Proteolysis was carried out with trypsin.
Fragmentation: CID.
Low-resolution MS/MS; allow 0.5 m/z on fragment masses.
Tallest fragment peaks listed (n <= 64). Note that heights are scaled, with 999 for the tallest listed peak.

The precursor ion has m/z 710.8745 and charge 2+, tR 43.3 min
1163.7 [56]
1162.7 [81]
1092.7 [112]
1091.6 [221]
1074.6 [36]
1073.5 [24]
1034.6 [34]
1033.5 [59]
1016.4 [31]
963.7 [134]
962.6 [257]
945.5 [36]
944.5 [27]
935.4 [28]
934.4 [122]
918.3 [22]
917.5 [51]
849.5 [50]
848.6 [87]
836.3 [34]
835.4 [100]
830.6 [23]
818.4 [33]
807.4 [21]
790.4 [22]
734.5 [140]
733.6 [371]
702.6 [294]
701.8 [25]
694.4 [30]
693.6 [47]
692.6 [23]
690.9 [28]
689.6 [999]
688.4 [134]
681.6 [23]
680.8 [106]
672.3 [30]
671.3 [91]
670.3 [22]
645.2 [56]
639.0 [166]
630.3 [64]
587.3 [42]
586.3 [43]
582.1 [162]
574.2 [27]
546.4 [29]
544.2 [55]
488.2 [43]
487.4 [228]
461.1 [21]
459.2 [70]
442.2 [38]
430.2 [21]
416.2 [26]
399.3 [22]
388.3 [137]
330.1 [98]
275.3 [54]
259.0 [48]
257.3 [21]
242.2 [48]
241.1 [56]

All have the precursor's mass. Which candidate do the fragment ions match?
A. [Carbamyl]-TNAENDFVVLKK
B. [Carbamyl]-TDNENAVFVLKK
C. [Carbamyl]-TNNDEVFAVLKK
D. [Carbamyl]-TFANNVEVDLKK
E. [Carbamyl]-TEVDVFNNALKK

Best fit: A

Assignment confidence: fairly confident, 85%
Peaks accounted for:
241.1 b2-H2O
259.0 b2
275.3 y2
330.1 b3
388.3 y3
442.2 b4-NH3
459.2 b4
487.4 y4
488.2 y4 M+1
546.4 y9^2+
582.1 y10^2+
586.3 y5
639.0 y11^2+
670.3 b6-H2O
671.3 b6-NH3
672.3 b6-NH3 M+1
688.4 b6
733.6 y6
734.5 y6 M+1
807.4 a7
818.4 b7-NH3
830.6 y7-H2O
835.4 b7
836.3 b7 M+1
848.6 y7
849.5 y7 M+1
917.5 b8-NH3
918.3 b8-NH3 M+1
934.4 b8
935.4 b8 M+1
945.5 y8-NH3
962.6 y8
963.7 y8 M+1
1016.4 b9-NH3
1033.5 b9
1034.6 b9 M+1
1073.5 y9-H2O
1074.6 y9-NH3
1091.6 y9
1092.7 y9 M+1
1162.7 y10
1163.7 y10 M+1